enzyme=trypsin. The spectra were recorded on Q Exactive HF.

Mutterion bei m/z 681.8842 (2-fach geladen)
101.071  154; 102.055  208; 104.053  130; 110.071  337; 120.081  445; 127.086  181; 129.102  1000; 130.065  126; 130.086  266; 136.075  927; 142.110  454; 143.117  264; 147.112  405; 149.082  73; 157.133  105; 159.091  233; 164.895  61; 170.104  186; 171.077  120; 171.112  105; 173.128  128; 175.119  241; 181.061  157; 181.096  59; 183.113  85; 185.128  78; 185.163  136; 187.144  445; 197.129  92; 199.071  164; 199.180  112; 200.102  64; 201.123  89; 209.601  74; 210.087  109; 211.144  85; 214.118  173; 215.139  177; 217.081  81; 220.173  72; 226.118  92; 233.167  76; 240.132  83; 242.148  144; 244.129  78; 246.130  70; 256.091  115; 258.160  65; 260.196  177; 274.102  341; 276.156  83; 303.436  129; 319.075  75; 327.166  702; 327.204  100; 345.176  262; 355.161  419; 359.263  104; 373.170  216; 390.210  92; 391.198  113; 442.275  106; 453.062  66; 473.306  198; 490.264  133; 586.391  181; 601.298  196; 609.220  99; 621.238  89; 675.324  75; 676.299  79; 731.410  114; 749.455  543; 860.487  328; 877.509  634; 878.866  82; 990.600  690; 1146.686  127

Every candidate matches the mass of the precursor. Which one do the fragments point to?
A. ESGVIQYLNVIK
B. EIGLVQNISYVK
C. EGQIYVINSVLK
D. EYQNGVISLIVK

A

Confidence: 0.99
Explained peaks: 101.071 is immonium Q, 102.055 is a1, 129.102 is y1-H2O, 130.086 is y1-NH3, 136.075 is immonium Y, 147.112 is y1, 199.071 is b2-H2O, 217.081 is b2, 226.118 is internal-SGV-H2O, 244.129 is internal-SGV, 256.091 is b3-H2O, 260.196 is y2, 274.102 is b3, 327.204 is internal-LNV, 345.176 is a4, 355.161 is b4-H2O, 359.263 is y3, 373.170 is b4, 391.198 is internal-YLN, 473.306 is y4, 490.264 is internal-YLNV, 586.391 is y5, 749.455 is y6, 860.487 is y7-NH3, 877.509 is y7, 990.600 is y8, 1146.686 is y10